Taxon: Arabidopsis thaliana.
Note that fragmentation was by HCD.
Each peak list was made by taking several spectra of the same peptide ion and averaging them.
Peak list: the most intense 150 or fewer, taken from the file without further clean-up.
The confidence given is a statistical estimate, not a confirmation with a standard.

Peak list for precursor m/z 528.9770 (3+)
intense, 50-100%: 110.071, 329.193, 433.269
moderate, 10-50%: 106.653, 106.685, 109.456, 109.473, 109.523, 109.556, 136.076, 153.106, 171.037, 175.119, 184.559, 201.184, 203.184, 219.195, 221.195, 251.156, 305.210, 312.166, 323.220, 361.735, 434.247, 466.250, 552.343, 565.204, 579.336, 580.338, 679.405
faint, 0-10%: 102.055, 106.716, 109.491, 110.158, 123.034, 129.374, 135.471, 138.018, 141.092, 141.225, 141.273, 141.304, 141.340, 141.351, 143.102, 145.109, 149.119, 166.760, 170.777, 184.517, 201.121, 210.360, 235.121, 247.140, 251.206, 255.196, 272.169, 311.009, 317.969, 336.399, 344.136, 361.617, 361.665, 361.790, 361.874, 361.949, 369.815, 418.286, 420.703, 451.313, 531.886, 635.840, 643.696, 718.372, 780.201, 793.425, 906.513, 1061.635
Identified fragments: [(175.119, "y1 +R"), (329.193, "y3 +PG"), (466.250, "y4 +H"), (579.336, "y5 +L"), (793.425, "y7 +DV"), (906.513, "y8 +I"), (433.269, "b1 +(itraq8)-Q"), (580.338, "b2 +F"), (679.405, "b3 +V"), (312.166, "y3-17"), (552.343, "a2"), (110.071, "immonium H"), (305.210, "whole tag")]
Plausible peptides: {"(itraq8)-QFVIDVLHPGR": "confident"}
Elemental formula: C66[13C]7H117N20[15N]O18 | Intensity explained: 39% | Order not shown by the fragments: D5-V6, P9-G10